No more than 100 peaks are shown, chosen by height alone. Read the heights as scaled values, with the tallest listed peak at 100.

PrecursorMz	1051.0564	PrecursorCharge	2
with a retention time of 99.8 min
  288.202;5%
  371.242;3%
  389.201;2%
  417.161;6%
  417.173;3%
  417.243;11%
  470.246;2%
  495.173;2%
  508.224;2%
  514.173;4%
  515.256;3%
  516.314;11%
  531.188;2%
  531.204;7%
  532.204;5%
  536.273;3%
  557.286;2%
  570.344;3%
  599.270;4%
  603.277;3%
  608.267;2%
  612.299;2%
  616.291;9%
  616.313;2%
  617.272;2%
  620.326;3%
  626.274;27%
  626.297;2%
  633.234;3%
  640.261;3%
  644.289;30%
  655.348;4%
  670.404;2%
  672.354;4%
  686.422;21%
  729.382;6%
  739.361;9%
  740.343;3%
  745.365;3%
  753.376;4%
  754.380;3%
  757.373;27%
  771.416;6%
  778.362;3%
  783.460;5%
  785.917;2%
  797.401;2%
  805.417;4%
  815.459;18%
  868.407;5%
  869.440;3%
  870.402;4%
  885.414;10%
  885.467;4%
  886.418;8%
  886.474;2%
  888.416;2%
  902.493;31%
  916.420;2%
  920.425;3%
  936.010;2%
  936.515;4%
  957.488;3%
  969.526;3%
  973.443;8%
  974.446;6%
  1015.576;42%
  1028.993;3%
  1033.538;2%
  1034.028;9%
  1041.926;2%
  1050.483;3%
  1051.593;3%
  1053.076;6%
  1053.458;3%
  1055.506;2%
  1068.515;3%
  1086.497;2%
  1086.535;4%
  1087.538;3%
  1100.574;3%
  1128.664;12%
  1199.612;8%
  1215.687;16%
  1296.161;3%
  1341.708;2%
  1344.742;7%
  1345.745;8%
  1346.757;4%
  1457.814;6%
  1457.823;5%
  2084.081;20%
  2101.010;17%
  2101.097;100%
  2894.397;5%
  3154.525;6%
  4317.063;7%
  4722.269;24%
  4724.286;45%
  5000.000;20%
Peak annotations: 288.202 (y2 +LR), 417.243 (y3 +E), 516.314 (y4 +V), 686.422 (y6 +GL), 815.459 (y7 +E), 902.493 (y8 +S), 1015.576 (y9 +L), 1128.664 (y10 +L), 1215.687 (y11 +S), 1344.742 (y12 +E), 1457.823 (y13 +I), 936.010 (y17 2+), 417.161 (b4), 531.204 (b5 +N), 644.289 (b6 +I), 757.373 (b7 +I), 973.443 (b9 +ES), 1086.535 (b10 +L), 1199.612 (b11 +L), 885.467 (y8-NH3), 514.173 (b5-NH3), 626.274 (b6-H2O), 739.361 (b7-H2O), 740.343 (b7-NH3), 868.407 (b8-H2O), 1068.515 (b10-H2O), 616.291 (a6), 729.382 (a7), 2101.097 (p), 532.204 (b5 13C), 886.474 (y8-NH3 13C), 936.515 (y17 2+ 13C), 974.446 (b9 13C), 1087.538 (b10 13C), 1345.745 (y12 13C), 1346.757 (y12 13C2)
Ranking:
- ETGENIIESLLSEGLVELR - 0.99
Mods: none | Molecular formula: C90H153N23O34 | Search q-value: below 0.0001 | Measured neutral mass: 2100.098 Da | Order taken from the database: E1-T2, G3-E4, G14-L15, L18-R19

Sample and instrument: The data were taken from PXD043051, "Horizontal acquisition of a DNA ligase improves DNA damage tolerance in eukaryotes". The sample comes from Adineta vaga. Protease for the digest: trypsin. The instrument was timsTOF Pro.